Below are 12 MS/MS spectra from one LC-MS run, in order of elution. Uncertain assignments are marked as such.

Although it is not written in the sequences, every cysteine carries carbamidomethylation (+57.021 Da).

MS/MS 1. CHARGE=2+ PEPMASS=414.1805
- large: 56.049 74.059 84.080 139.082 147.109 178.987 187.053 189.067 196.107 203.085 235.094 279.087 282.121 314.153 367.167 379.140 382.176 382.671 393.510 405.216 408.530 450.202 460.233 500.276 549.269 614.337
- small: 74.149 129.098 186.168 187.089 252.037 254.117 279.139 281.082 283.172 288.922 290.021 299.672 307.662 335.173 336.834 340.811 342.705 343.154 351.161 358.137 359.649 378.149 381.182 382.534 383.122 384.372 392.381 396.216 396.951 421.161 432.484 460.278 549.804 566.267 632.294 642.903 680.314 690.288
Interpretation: M(ox)MVDGMK
Probability correct: 0.85
Not ruled out: MM(ox)VDGMK - 0.05
Too few site-determining ions to place the modification firmly.
Modifications: oxidation on M1
Calculated mass: 826.3387 Da
Share of listed intensity explained: 24%
Protein match: PHA granule-associated protein PhaP (phaP, I3R9Z2)
Location: 39-45
Taxon: Haloferax mediterranei
Annotation, taking the likeliest candidate:
m/z 84.080: imm(K-17)
m/z 279.087: b(2)
m/z 314.153: b(3)-64
m/z 335.173: y(3)
m/z 378.149: b(3)
m/z 382.176: parent-64^2+
m/z 450.202: y(4)
m/z 549.269: y(5)
m/z 680.314: y(6)

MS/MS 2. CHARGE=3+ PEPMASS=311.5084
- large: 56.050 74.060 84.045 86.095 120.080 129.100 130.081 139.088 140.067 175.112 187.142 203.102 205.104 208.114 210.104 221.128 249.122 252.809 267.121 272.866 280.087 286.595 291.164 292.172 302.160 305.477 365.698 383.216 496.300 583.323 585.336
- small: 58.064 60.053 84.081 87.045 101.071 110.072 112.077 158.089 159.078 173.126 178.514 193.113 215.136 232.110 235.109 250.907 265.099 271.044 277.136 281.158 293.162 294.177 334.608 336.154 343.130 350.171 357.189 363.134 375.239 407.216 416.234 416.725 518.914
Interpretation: TTFSIAHR
Probability correct: 0.85
Modifications: none
Calculated mass: 931.4876 Da
Share of listed intensity explained: 38%
Protein match: ABC transporter ATP-binding protein (mdlB, I3R1V2)
Location: 570-577
Taxon: Haloferax mediterranei
Annotation:
m/z 74.060: a(1)
m/z 86.095: imm(L/I)
m/z 110.072: imm(H)
m/z 120.080: imm(F)
m/z 203.102: b(2)
m/z 292.172: y(5)^2+
m/z 336.154: int(TFS)
m/z 350.171: b(3)
m/z 357.189: y(6)-17^2+
m/z 365.698: y(6)^2+
m/z 383.216: y(3)
m/z 407.216: y(7)-18^2+
m/z 416.234: y(7)^2+
m/z 496.300: y(4)
m/z 583.323: y(5)

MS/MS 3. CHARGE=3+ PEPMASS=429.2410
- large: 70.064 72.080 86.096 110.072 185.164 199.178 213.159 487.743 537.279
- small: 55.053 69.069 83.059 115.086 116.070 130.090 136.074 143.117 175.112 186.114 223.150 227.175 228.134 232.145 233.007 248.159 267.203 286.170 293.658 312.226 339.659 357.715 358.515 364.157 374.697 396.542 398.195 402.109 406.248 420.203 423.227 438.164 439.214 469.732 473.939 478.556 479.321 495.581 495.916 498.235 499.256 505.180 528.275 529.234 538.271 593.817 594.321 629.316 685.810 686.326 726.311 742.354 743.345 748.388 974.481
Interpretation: VLVPEHLHEGR
Probability correct: 0.99
Modifications: none
Calculated mass: 1284.6939 Da
Share of listed intensity explained: 67%
Protein match: Glycine dehydrogenase (gcvP1, I3R783)
Location: 164-174
Taxon: Haloferax mediterranei
Annotation:
m/z 70.064: imm(P)
m/z 72.080: imm(V)
m/z 86.096: imm(L/I)
m/z 110.072: imm(H)
m/z 185.164: a(2)
m/z 213.159: b(2)
m/z 232.145: y(2)
m/z 312.226: b(3)
m/z 374.697: y(6)^2+
m/z 439.214: y(7)^2+
m/z 487.743: y(8)^2+
m/z 498.235: y(4)
m/z 528.275: y(9)-18^2+
m/z 537.279: y(9)^2+
m/z 593.817: y(10)^2+
m/z 743.345: int(PEHLHE)
m/z 748.388: y(6)
m/z 974.481: y(8)

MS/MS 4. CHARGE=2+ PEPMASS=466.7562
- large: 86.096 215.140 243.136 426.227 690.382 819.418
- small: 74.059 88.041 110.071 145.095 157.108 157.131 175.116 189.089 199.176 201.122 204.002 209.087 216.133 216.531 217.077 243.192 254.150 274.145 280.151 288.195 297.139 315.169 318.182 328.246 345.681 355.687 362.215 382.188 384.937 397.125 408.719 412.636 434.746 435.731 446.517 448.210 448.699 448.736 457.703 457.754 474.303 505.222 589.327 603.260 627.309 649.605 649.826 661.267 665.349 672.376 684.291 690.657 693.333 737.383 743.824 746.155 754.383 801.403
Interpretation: IETDSVLR
Probability correct: 0.99
Modifications: none
Calculated mass: 931.4975 Da
Share of listed intensity explained: 51%
Protein match: ABC transporter ATP-binding protein (ccmA, I3R8X5)
Location: 236-243
Taxon: Haloferax mediterranei
Annotation:
m/z 74.059: imm(T)
m/z 86.096: imm(L/I)
m/z 157.108: y(1)-18
m/z 175.116: y(1)
m/z 215.140: a(2)
m/z 243.136: b(2)
m/z 457.754: parent-18^2+
m/z 474.303: y(4)
m/z 589.327: y(5)
m/z 627.309: b(6)-18
m/z 672.376: y(6)-18
m/z 690.382: y(6)
m/z 801.403: y(7)-18
m/z 819.418: y(7)

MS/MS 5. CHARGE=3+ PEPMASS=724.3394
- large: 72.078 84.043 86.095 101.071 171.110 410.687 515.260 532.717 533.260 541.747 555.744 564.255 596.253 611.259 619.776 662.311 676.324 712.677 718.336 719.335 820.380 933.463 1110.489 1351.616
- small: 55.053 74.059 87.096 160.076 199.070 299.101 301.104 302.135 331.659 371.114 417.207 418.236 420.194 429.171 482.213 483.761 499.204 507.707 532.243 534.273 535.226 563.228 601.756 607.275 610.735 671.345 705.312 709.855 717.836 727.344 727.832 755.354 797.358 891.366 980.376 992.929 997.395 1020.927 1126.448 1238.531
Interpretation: LGGGGGSHSDGDLQLTGEDGSVR
Probability correct: 0.90
Modifications: none
Calculated mass: 2169.9887 Da
Share of listed intensity explained: 63%
Annotation:
m/z 72.078: imm(V)
m/z 74.059: imm(T)
m/z 86.095: imm(L/I)
m/z 101.071: imm(Q)
m/z 171.110: b(2)
m/z 331.659: y(6)^2+
m/z 410.687: y(8)^2+
m/z 418.236: y(4)
m/z 499.204: b(12)^2+
m/z 515.260: y(5)-18
m/z 533.260: y(5)
m/z 555.744: b(13)^2+
m/z 611.259: b(14)-17^2+
m/z 619.776: b(14)^2+
m/z 662.311: y(6)
m/z 676.324: b(15)^2+
m/z 717.836: b(16)-18^2+
m/z 718.336: parent-18^3+
m/z 719.335: y(7)
m/z 755.354: b(17)^2+
m/z 820.380: y(8)
m/z 933.463: y(9)
m/z 997.395: b(12)
m/z 1020.927: y(22)-17^2+
m/z 1110.489: b(13)
m/z 1238.531: b(14)
m/z 1351.616: b(15)

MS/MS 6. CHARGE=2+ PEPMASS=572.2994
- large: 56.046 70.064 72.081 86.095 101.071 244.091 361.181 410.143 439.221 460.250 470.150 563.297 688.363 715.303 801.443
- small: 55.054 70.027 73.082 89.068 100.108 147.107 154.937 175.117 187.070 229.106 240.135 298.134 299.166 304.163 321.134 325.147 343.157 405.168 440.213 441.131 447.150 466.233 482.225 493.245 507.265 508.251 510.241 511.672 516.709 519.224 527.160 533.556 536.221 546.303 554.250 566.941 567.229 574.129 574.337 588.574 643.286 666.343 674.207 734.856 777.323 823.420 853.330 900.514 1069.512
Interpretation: QDVIDLVGER
Probability correct: 0.90
Modifications: none
Calculated mass: 1142.5932 Da
Share of listed intensity explained: 47%
Protein match: Protein-export membrane protein SecD (secD, I3R6A1)
Location: 183-192
Taxon: Haloferax mediterranei
Annotation:
m/z 72.081: imm(V)
m/z 86.095: imm(L/I)
m/z 101.071: a(1)
m/z 175.117: y(1)
m/z 187.070: int(GE)
m/z 244.091: b(2)
m/z 304.163: y(2)
m/z 325.147: b(3)-18
m/z 343.157: b(3)
m/z 361.181: y(3)
m/z 439.221: b(4)-17
m/z 460.250: y(4)
m/z 554.250: b(5)-17
m/z 563.297: parent-18^2+
m/z 666.343: b(6)-18
m/z 688.363: y(6)
m/z 801.443: y(7)
m/z 823.420: b(8)-17
m/z 900.514: y(8)

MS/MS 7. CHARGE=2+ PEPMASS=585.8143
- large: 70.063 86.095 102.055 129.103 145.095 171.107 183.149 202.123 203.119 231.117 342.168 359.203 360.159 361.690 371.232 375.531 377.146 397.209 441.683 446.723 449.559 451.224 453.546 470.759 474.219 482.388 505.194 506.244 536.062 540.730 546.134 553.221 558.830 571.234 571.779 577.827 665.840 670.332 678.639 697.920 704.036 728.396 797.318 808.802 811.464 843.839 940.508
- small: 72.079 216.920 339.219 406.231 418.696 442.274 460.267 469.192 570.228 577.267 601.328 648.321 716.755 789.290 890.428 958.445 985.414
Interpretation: MVEPIELPSR
Probability correct: 0.90
Modifications: none
Calculated mass: 1169.6114 Da
Share of listed intensity explained: 32%
Protein match: Tryptophanase (tnaA, I3R0J3)
Location: 8-17
Taxon: Haloferax mediterranei
Annotation:
m/z 70.063: imm(P)
m/z 72.079: imm(V)
m/z 86.095: imm(L/I)
m/z 102.055: imm(E)
m/z 203.119: a(2)
m/z 231.117: b(2)
m/z 359.203: y(3)
m/z 360.159: b(3)
m/z 406.231: y(7)^2+
m/z 470.759: y(8)^2+
m/z 601.328: y(5)
m/z 811.464: y(7)
m/z 940.508: y(8)

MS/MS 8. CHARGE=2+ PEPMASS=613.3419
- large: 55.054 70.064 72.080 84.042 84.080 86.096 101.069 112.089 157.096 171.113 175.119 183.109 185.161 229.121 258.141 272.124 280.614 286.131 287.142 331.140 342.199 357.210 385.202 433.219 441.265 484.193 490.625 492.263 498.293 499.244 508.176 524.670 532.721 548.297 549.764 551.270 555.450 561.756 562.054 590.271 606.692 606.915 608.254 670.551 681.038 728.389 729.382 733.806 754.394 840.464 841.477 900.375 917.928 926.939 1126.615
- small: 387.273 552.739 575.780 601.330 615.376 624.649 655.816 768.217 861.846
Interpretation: VGDLLDPEVLR
Probability correct: 0.99
Modifications: none
Calculated mass: 1224.6714 Da
Share of listed intensity explained: 36%
Protein match: Adenylosuccinate synthetase (purA, I3R3P6)
Location: 146-156
Taxon: Haloferax mediterranei
Annotation:
m/z 70.064: imm(P)
m/z 72.080: imm(V)
m/z 86.096: imm(L/I)
m/z 157.096: b(2)
m/z 175.119: y(1)
m/z 272.124: b(3)
m/z 385.202: b(4)
m/z 387.273: y(3)
m/z 498.293: b(5)
m/z 728.389: y(6)
m/z 841.477: y(7)
m/z 1126.615: y(10)

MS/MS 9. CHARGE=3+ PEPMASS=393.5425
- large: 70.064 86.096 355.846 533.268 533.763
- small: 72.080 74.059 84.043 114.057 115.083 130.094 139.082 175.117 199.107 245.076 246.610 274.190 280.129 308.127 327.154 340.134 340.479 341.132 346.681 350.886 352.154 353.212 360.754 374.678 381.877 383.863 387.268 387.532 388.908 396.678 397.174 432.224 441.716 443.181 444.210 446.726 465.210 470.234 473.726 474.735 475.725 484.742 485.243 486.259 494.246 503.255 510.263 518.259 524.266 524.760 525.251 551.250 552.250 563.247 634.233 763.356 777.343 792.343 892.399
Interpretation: DRIEYDLVR
Probability correct: 0.70
Annotation:
m/z 72.080: imm(V)
m/z 84.043: imm(E-18)
m/z 86.096: imm(L/I)
m/z 175.117: y(1)
m/z 274.190: y(2)
m/z 387.268: y(3)
m/z 387.532: parent-18^3+
m/z 396.678: b(6)^2+
m/z 444.210: b(7)-18^2+
m/z 494.246: b(8)-17^2+
m/z 792.343: b(6)

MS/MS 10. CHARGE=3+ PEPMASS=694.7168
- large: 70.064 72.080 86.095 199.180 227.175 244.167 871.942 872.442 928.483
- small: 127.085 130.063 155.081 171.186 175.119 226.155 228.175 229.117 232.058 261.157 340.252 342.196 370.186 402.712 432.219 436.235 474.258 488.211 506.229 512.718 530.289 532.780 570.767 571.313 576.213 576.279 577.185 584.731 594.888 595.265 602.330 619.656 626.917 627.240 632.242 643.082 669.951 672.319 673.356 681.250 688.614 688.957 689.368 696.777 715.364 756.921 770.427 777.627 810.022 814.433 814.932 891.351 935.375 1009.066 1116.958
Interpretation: LLLDDGSWVLVRPSGTEPK
Probability correct: 0.90
Modifications: none
Calculated mass: 2081.1157 Da
Share of listed intensity explained: 64%
Protein match: Phosphoglucomutase (pmm, I3R131)
Location: 411-429
Taxon: Haloferax mediterranei
Annotation:
m/z 70.064: imm(P)
m/z 72.080: imm(V)
m/z 86.095: imm(L/I)
m/z 199.180: a(2)
m/z 226.155: y(2)-18
m/z 227.175: b(2)
m/z 229.117: y(4)-17^2+
m/z 244.167: y(2)
m/z 436.235: y(8)^2+
m/z 474.258: y(4)
m/z 715.364: y(7)
m/z 756.921: y(14)^2+
m/z 814.433: y(15)^2+
m/z 814.932: y(15)^2+ 13C
m/z 871.942: y(16)^2+
m/z 872.442: y(16)^2+ 13C
m/z 928.483: y(17)^2+

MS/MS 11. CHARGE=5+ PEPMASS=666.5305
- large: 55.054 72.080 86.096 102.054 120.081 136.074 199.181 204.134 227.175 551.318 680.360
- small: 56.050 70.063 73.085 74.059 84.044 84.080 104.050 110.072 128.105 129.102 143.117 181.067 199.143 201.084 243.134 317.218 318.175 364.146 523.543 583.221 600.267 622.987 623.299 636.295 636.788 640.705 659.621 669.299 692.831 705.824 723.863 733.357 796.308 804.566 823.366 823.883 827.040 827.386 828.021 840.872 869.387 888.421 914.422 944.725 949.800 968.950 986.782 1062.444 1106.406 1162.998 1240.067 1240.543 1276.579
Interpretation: ILEEGEEARDELVAEAEDHIDDAVEYAIGK
Probability correct: 0.90
Modifications: none
Calculated mass: 3327.5630 Da
Share of listed intensity explained: 61%
Protein match: ATP synthase subunit H (atpH, I3R1C5)
Location: 72-101
Taxon: Haloferax mediterranei
Annotation:
m/z 72.080: imm(V)
m/z 73.085: imm(V) 13C
m/z 74.059: y(1)^2+
m/z 84.044: imm(E-18)
m/z 84.080: imm(K-17)
m/z 86.096: imm(L/I)
m/z 102.054: imm(E)
m/z 110.072: imm(H)
m/z 129.102: y(1)-18
m/z 136.074: imm(Y)
m/z 199.181: a(2)
m/z 204.134: y(2)
m/z 227.175: b(2)
m/z 243.134: int(LE)
m/z 317.218: y(3)
m/z 551.318: y(5)
m/z 636.295: b(11)^2+
m/z 680.360: y(6)
m/z 692.831: b(12)^2+
m/z 733.357: b(13)-18^2+
m/z 827.040: b(22)^3+
m/z 914.422: y(17)-18^2+
m/z 1240.067: b(22)^2+

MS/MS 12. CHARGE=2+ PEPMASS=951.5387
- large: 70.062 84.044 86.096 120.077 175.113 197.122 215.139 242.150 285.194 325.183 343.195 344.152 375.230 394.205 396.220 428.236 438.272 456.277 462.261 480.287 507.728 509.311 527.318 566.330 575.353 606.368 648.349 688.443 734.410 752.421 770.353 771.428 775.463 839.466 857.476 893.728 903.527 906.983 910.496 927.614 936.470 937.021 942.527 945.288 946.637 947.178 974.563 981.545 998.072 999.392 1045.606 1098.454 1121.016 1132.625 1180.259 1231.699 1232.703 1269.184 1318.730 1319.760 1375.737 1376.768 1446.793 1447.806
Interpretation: GALTIAGSVSAAQSLISSLR
Probability correct: 0.99
Modifications: none
Calculated mass: 1901.0582 Da
Share of listed intensity explained: 64%
Protein match: Proteasome subunit beta (psmB, I3R519)
Location: 90-109
Taxon: Haloferax mediterranei
Annotation:
m/z 84.044: imm(Q-17)
m/z 86.096: imm(L/I)
m/z 215.139: int(LT)
m/z 242.150: b(3)
m/z 325.183: b(4)-18
m/z 343.195: b(4)
m/z 375.230: y(3)
m/z 438.272: b(5)-18
m/z 456.277: b(5)
m/z 462.261: y(4)
m/z 509.311: b(6)-18
m/z 527.318: b(6)
m/z 566.330: b(7)-18
m/z 575.353: y(5)
m/z 688.443: y(6)
m/z 752.421: b(9)-18
m/z 771.428: y(16)-18^2+
m/z 775.463: y(7)
m/z 839.466: b(10)-18
m/z 857.476: b(10)
m/z 903.527: y(8)
m/z 910.496: b(11)-18
m/z 942.527: parent-18^2+
m/z 974.563: y(9)
m/z 981.545: b(12)-18
m/z 1045.606: y(10)
m/z 1132.625: y(11)
m/z 1231.699: y(12)
m/z 1232.703: y(12) 13C
m/z 1318.730: y(13)
m/z 1375.737: y(14)
m/z 1446.793: y(15)
m/z 1447.806: y(15) 13C

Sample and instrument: Sample species: Haloferax mediterranei ATCC 33500. Membrane pellet solubilised with Triton X-100, enriched by DEAE-Sepharose then Q-Sepharose; TCA precipitation, reduction, alkylation, trypsin in-solution digestion, C18 desalting; Agilent 1290 LC with AdvanceBio peptide mapping column, 6550 QTOF, positive ESI, Auto MS/MS top 20. The sample: strain: R-4 (ATCC 33500); material: membrane fraction (detergent micelles); genotype: wild type; treatment: anaerobic with 50 mM nitrate (denitrifying); time: 6 days anaerobic incubation; medium: 20% salt water with 0.5% yeast extract; extract: Triton X-100 solubilised membrane proteins; method: reversed-phase peptide LC, positive ESI QTOF, Auto MS/MS. The digestion used trypsin. MS/MS fragmentation: CID.